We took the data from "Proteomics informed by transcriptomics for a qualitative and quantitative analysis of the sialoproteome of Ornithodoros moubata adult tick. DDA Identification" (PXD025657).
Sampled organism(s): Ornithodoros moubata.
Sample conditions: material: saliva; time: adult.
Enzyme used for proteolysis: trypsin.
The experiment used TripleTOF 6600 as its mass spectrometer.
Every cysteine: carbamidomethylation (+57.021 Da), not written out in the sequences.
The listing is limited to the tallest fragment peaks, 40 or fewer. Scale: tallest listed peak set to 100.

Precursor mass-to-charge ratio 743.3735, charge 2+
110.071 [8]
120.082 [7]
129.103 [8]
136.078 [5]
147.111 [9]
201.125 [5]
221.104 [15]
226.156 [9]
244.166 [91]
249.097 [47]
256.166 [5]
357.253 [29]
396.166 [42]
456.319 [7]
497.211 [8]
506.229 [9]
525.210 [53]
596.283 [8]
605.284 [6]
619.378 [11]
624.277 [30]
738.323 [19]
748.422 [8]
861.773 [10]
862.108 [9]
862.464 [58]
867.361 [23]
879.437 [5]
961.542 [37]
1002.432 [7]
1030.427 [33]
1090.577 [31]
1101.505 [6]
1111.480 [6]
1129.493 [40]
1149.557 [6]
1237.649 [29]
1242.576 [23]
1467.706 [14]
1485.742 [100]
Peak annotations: [(110.071, "imm(H)"), (120.082, "imm(F)"), (129.103, "y(1)-18"), (136.078, "imm(Y)"), (147.111, "y(1)"), (221.104, "a(2)"), (226.156, "y(2)-18"), (244.166, "y(2)"), (249.097, "b(2)"), (357.253, "y(3)"), (396.166, "b(3)"), (456.319, "y(4)"), (497.211, "a(4)"), (525.210, "b(4)"), (596.283, "a(5)"), (619.378, "y(5)"), (624.277, "b(5)"), (738.323, "b(6)"), (748.422, "y(6)"), (862.464, "y(7)"), (867.361, "b(7)"), (961.542, "y(8)"), (1002.432, "a(8)"), (1030.427, "b(8)"), (1090.577, "y(9)"), (1101.505, "a(9)"), (1111.480, "b(9)-18"), (1129.493, "b(9)"), (1237.649, "y(10)"), (1242.576, "b(10)"), (1485.742, "p")]
Interpretation: (-17.03)-QHFEVNEYVLPK
ID confidence: confident, 99%
Modified residues: cyclisation to pyroglutamate on the N-terminus
Molecular formula: C70H100N16O20
Calculated monoisotopic mass: 1484.7300 Da
Intensity explained: 92%
Backbone bonds with an ion: 10 of 11
From protein: TEP1-F (Q8IT76)
Protein's organism: Ornithodoros moubata